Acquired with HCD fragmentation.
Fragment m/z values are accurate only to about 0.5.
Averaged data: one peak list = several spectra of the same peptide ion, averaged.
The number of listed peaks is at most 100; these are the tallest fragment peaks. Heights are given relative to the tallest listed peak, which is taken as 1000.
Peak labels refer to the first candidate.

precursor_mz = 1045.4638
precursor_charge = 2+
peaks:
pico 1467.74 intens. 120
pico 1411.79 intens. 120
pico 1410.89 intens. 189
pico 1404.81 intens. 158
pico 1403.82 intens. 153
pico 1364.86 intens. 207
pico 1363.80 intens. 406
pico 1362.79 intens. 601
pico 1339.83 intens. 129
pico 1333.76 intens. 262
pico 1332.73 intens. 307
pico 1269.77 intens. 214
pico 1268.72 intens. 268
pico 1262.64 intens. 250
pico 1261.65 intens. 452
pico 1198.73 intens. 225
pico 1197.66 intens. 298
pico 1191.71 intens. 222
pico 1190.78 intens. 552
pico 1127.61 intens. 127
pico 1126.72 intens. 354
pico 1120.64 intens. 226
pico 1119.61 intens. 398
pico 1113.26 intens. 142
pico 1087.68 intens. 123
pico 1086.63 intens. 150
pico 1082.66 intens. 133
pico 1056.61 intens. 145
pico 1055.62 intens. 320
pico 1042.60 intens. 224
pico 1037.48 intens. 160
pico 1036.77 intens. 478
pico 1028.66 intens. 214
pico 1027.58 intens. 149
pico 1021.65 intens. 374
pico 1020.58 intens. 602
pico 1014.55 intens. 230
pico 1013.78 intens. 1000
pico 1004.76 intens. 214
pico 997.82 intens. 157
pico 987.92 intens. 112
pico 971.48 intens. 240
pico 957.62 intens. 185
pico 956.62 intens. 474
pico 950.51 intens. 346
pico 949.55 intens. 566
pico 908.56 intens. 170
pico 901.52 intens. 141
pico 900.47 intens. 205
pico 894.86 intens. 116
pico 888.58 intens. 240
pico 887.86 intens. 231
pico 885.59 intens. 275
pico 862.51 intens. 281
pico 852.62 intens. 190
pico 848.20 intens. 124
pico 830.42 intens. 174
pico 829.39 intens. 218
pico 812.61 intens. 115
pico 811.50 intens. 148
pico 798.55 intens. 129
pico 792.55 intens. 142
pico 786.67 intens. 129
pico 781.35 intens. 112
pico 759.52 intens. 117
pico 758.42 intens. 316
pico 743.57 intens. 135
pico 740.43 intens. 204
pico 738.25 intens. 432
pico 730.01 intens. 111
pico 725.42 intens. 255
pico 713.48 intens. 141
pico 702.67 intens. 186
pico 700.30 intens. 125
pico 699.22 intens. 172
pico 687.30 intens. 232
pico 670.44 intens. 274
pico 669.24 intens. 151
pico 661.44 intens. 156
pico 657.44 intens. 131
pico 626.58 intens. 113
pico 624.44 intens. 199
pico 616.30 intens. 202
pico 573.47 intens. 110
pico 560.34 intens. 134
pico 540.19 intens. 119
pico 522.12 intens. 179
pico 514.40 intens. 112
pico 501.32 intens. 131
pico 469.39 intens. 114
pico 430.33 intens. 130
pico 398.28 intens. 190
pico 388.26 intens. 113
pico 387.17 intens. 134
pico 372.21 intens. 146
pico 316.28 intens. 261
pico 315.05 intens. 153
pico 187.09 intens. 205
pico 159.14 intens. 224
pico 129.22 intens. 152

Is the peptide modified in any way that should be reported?
Reportable modification: yes; oxidation on M20.

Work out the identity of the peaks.
624.44 = y5+ | 725.42 = y6+ +T | 862.51 = y7+ +H | 949.55 = y8+ +S | 1020.58 = y9+ +A | 1119.61 = y10+ +V | 1190.78 = y11+ +A | 1261.65 = y12+ +A | 1332.73 = y13+ +A | 1403.82 = y14+ +A | 702.67 = y14++ | 738.25 = y15++ +A | 852.62 = y18++ +GGD | 187.09 = b2+ +DA | 316.28 = b3+ +E | 387.17 = b4+ +A | 501.32 = b6+ +GG | 616.30 = b7+ +D | 687.30 = b8+ +A | 758.42 = b9+ +A | 829.39 = b10+ +A | 900.47 = b11+ +A | 971.48 = b12+ +A | 740.43 = b9-H2O+ | 811.50 = b10-H2O+ | 159.14 = a2+ | 1042.60 = a13+ | 1036.77 = p-H2O++ | 759.52 = b9+ M+1 | 901.52 = b11+ M+1 | 950.51 = y8+ M+1 | 1021.65 = y9+ M+1 | 1120.64 = y10+ M+1 | 1191.71 = y11+ M+1 | 1262.64 = y12+ M+1 | 1333.76 = y13+ M+1 | 1404.81 = y14+ M+1

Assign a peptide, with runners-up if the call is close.
  DAEAGGDAAAAAVASHTSSM(ox)QR (prob. 0.99)

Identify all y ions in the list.
y5, y6, y7, y8, y9, y10, y11, y12, y13, y14, y15 and y18.

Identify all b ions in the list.
b2, b3, b4, b6, b7, b8, b9, b10, b11 and b12.